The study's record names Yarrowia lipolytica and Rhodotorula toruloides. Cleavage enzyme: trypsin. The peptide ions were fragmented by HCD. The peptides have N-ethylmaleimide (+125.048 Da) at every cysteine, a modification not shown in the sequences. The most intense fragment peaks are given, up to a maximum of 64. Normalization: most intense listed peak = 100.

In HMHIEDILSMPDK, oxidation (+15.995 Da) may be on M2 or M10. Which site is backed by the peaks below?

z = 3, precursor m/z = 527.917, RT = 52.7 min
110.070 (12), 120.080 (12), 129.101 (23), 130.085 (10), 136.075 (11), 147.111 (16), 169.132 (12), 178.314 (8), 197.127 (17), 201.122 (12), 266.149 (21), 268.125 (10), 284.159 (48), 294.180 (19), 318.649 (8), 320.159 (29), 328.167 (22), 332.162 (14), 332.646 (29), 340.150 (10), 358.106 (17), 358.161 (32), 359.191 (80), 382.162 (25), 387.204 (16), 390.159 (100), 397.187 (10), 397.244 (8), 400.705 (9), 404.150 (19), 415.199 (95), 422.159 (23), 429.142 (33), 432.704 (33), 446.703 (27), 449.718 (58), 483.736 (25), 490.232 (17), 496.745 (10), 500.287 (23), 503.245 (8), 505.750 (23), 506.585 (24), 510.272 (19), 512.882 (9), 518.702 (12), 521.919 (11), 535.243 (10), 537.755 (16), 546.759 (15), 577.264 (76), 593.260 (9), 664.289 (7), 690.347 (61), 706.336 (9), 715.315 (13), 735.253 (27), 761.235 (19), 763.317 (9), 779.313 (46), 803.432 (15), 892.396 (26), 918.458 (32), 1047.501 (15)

Evidence: b6^2 at 390.159, y5 at 577.264 and y6 at 690.347. Fits M2. Does not fit M10. HM[Oxidation]HIEDILSMPDK, with M2 as the site.

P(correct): 99%
Matched peaks: b6^2 390.159 | y3 359.191 | y5 577.264 | y6 690.347 | b6 779.313 | y8 918.458 | b3-CH4SO 358.161 | b5^2 332.646 | b7^2 446.703 | b7 892.396 | p-CH4SO^3 506.585 | b3 422.159 | y1-H2O 129.101 | b3-H2O 404.150 | y4 490.232 | y1 147.111 | b9-H2O^2 537.755 | b9^2 546.759 | y7 803.432 | y9 1047.501 | int(LSM) 332.162 | b6-CH4SO 715.315 | imm. H 110.070 | int(LS) 201.122 | b4 535.243 | y1-NH3 130.085 | b4^2 268.125 | b8^2 503.245 | b5 664.289